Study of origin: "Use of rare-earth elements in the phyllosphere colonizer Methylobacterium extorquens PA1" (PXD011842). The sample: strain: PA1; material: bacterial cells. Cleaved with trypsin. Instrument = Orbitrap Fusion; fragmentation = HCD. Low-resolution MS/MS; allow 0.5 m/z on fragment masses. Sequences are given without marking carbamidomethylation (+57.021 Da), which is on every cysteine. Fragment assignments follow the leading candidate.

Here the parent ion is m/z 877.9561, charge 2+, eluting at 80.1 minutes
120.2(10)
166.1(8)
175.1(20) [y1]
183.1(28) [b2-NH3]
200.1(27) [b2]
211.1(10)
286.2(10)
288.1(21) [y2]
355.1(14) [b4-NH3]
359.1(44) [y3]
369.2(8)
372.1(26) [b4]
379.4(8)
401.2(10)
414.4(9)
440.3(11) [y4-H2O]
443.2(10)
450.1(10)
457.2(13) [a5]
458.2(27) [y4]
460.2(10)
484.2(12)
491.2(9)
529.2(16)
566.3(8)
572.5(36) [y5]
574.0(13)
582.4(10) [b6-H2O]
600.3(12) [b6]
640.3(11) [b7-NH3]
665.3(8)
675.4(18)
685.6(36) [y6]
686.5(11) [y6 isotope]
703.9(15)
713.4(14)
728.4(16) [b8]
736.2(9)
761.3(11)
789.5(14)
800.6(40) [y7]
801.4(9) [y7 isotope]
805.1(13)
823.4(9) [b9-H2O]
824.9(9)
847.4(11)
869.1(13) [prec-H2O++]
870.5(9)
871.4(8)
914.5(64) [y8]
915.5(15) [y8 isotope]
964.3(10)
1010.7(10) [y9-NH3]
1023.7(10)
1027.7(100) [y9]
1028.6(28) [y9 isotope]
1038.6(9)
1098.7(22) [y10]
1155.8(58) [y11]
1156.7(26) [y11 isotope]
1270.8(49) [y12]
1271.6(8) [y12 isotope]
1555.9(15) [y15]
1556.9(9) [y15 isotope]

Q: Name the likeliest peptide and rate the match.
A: AQGDLDGALNDLNVAIR
How sure: 99%